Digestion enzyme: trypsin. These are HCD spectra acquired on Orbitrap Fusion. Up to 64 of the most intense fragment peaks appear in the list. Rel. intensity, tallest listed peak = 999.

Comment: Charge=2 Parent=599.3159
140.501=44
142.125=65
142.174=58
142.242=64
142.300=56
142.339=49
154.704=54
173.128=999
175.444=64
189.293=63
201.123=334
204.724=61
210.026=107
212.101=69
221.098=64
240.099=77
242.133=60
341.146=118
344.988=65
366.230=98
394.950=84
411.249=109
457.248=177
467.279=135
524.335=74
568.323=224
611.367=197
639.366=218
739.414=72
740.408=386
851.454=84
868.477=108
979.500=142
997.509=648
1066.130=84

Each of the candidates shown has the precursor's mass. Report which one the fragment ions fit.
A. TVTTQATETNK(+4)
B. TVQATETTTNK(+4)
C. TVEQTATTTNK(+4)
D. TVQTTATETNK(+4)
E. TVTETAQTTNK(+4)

Best fit: C
How many b and y ions match? 3 for A, 5 for B, 8 for C, 3 for D and 4 for E.

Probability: 0.99
Interpreted peaks:
173.128 → a2
997.509 → y9
740.408 → y7
201.123 → b2
568.323 → y5
639.366 → y6
979.500 → y9-H2O
467.279 → y4
868.477 → y8
366.230 → y3
851.454 → y8-NH3